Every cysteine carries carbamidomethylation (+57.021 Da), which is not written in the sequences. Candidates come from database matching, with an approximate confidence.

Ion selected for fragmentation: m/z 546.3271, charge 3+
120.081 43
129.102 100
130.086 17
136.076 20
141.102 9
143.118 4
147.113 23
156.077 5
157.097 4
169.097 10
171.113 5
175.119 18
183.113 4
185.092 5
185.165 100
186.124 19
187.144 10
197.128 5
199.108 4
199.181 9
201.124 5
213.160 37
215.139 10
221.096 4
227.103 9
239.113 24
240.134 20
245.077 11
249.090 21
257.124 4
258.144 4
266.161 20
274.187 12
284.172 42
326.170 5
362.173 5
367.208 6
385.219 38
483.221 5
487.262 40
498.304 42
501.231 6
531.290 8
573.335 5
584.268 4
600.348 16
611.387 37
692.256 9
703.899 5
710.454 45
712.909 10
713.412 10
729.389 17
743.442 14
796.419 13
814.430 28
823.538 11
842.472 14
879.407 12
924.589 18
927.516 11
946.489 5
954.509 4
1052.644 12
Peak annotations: y1 (147.11), y2 (284.17), y3 (385.22), y4 (498.30), y5 (611.39), y6 (710.45), y7 (823.54), y8 (924.59), y9 (1052.64), y12^2 (712.91), b2 (213.16), b7 (814.43), b8 (927.52), y1-18 (129.10), y1-17 (130.09), y2-18 (266.16), y3-18 (367.21), y12-18^2 (703.90), b7-18 (796.42), a2 (185.17), int. TI-28 (187.14), int. TI-18 (197.13), int. TI (215.14), int. TH (239.11), int. EK-18 (240.13), int. DE (245.08), int. EK (258.14), int. DEKQ (501.23), y12^2 13C (713.41)
Best match: LVDEKQTIVIITHK - very high, 99%
Mods: none
Chemical formula: C74H129N19O22
Theoretical neutral mass: 1635.9560 Da
Intensity explained: 65%
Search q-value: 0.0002
Organism: Roseburia intestinalis
Order not shown by the fragments: L1-V2, D3-K5

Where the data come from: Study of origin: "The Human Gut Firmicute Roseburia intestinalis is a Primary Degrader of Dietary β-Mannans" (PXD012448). The sample derives from Roseburia intestinalis L1-82. Recorded for this sample: strain: L1-82; genome: PRJNA30005; medium: YCFA with 0.5% acetylated galactoglucomannan; time: mid-exponential phase. Enzyme: trypsin. Spectra were acquired by HCD fragmentation; the instrument was Q Exactive.